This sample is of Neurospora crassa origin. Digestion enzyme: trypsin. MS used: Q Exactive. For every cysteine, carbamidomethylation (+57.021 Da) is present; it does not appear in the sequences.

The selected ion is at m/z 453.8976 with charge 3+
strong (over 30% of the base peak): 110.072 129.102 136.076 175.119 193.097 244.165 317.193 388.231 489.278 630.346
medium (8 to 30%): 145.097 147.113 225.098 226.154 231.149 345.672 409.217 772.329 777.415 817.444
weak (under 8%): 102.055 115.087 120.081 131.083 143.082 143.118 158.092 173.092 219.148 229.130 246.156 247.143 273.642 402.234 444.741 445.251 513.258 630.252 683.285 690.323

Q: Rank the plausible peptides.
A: GYGQHSAAVTAAAR, confident

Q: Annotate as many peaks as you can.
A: 175.119 y1+, 246.156 y2+, 317.193 y3+, 388.231 y4+, 489.278 y5+, 817.444 y9+, 772.329 b8+, 158.092 y1-NH3+, 229.130 y2-NH3+, 683.285 b7-H2O+, 193.097 a2+, 115.087 AA-CO internal, 143.082 AA internal, 145.097 TA-CO internal, 173.092 TA internal, 225.098 HS internal, 110.072 immonium H, 136.076 immonium Y

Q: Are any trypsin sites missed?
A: No missed sites.